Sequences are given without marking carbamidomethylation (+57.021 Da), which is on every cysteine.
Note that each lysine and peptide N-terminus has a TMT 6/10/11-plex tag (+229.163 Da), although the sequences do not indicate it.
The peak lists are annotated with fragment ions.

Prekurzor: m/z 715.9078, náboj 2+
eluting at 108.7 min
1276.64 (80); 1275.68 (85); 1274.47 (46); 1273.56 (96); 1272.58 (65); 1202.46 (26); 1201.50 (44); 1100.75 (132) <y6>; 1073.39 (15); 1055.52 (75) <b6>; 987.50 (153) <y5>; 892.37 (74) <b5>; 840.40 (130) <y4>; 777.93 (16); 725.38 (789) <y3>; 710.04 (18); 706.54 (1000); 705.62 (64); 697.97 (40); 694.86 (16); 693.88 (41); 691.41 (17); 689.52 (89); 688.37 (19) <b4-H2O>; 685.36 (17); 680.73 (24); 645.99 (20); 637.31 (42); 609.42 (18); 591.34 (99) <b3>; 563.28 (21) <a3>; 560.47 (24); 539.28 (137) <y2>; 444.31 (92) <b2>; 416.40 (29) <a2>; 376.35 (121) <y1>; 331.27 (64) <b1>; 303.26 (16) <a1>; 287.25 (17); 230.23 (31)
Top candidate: TLFDWYK (confidence 0.99)
Monoisotopic mass: 1429.8011 Da; Matched intensity: 50%; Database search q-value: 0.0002; Protein match: Protein furry homolog (Fry, E9Q8I9); Location: 127-133

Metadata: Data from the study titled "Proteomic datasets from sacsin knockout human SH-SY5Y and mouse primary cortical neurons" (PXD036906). The material is from Mus musculus. The digest was prepared with trypsin. The experiment used CID for fragmentation. MS2 resolution: low (0.5 m/z tolerance).